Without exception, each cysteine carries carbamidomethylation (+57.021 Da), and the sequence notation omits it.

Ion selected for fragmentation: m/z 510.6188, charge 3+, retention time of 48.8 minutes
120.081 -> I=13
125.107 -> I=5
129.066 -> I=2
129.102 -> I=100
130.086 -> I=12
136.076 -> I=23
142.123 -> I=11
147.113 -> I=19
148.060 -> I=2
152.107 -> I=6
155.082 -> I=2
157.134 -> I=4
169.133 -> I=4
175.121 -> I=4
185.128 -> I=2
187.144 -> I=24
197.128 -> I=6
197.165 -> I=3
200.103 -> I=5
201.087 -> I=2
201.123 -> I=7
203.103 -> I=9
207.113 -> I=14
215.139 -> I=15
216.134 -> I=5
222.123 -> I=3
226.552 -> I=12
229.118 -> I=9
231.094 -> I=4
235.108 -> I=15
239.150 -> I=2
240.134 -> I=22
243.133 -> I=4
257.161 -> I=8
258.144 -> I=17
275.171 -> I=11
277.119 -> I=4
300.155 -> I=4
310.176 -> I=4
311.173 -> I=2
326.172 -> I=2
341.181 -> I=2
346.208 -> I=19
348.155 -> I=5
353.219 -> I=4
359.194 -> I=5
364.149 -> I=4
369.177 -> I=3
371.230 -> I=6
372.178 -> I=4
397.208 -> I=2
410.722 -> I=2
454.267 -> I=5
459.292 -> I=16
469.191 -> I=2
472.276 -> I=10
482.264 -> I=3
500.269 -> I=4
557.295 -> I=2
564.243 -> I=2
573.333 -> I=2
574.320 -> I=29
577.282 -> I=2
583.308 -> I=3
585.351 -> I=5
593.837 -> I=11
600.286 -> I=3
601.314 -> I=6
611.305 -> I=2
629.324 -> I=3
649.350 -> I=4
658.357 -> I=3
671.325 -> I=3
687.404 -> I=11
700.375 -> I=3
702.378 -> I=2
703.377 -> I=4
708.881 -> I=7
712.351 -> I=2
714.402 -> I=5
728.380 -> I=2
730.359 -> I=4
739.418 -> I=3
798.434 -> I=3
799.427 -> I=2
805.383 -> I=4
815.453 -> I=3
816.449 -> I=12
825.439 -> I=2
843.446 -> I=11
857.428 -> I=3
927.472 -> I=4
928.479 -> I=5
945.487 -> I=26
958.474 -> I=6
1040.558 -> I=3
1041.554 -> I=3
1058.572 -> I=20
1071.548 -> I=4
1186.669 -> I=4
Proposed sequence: LTEKIEEIDLAQK
Chance of being right: 0.99
Elemental formula: C67H116N16O24; Theoretical neutral mass: 1528.8348 Da; Intensity explained: 66%; Bonds covered: 12 of 12; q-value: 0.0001; Organism: Fervidobacterium pennivorans; Observed mass: 1528.835 Da
Ions assigned: 129.102 = y(1)-H2O; 130.086 = y(1)-NH3; 147.113 = y(1); 157.134 = internal-LA-CO; 185.128 = internal-LA; 187.144 = a(2); 197.128 = b(2)-H2O; 200.103 = internal-AQ; 201.123 = internal-ID-CO; 215.139 = b(2); 229.118 = internal-ID; 243.133 = internal-IE; 257.161 = y(2)-H2O; 258.144 = y(2)-NH3; 275.171 = y(2); 300.155 = internal-DLA; 326.172 = b(3)-H2O; 341.181 = internal-TEK-H2O; 346.208 = y(3); 353.219 = internal-EKI-H2O; 359.194 = internal-TEK; 371.230 = internal-EKI; 372.178 = internal-IEE; 454.267 = b(4)-H2O; 459.292 = y(4); 472.276 = b(4); 500.269 = internal-EKIE; 557.295 = y(5)-NH3; 574.320 = y(5); 593.837 = y(10)++; 649.350 = y(11)-H2O++; 658.357 = y(11)++; 687.404 = y(6); 700.375 = y(12)-NH3++; 708.881 = y(12)++; 714.402 = b(6); 798.434 = y(7)-H2O; 799.427 = y(7)-NH3; 815.453 = a(7); 816.449 = y(7); 825.439 = b(7)-H2O; 843.446 = b(7); 927.472 = y(8)-H2O; 928.479 = y(8)-H2O 13C; 945.487 = y(8); 1040.558 = y(9)-H2O; 1041.554 = y(9)-NH3; 1058.572 = y(9); 1071.548 = b(9); 1186.669 = y(10)

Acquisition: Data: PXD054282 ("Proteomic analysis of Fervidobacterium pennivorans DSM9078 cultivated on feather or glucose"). The sample material stems from Fervidobacterium pennivorans DSM 9078. Recorded for this sample: strain: DSM 9078; genome: CP003260. Peptides were generated by digestion with trypsin. For these measurements the instrument was Orbitrap Exploris 480.